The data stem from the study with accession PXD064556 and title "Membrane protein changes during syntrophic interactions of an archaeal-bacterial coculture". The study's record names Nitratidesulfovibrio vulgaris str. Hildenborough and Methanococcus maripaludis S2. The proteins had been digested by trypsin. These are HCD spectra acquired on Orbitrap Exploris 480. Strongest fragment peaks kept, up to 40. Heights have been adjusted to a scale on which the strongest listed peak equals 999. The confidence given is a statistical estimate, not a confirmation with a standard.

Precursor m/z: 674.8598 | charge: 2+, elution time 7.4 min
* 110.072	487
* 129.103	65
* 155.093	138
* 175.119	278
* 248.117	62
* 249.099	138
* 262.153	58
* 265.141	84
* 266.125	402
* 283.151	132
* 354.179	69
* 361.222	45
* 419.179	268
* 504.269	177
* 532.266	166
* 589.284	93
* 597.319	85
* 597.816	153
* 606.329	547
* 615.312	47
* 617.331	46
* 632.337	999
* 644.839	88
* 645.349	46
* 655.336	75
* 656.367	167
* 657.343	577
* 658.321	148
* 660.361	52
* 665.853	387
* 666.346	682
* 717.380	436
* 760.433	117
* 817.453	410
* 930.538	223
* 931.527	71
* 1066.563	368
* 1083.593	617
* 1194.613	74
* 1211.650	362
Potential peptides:
#1 HQH(+15.99)IGKPSSVSR | 75%
#2 HQH(+15.99)LGKPSSVSR | 15%
The I/L forms fit the peaks equally well.
What each peak is for the leading candidate: 175.12 = y1, 262.15 = y2, 361.22 = y3, 632.34 = y6, 760.43 = y7, 817.45 = y8, 930.54 = y9, 1083.59 = y10, 1211.65 = y11, 606.33 = y11++, 266.13 = b2, 419.18 = b3, 532.27 = b4, 589.28 = b5, 717.38 = b6, 615.31 = y6-NH3, 1066.56 = y10-NH3, 597.32 = y11-H2O++, 597.82 = y11-NH3++, 248.12 = b2-H2O, 249.10 = b2-NH3, 504.27 = a4, 665.85 = p-H2O++, 666.35 = p-NH3++, 110.07 = imm(H)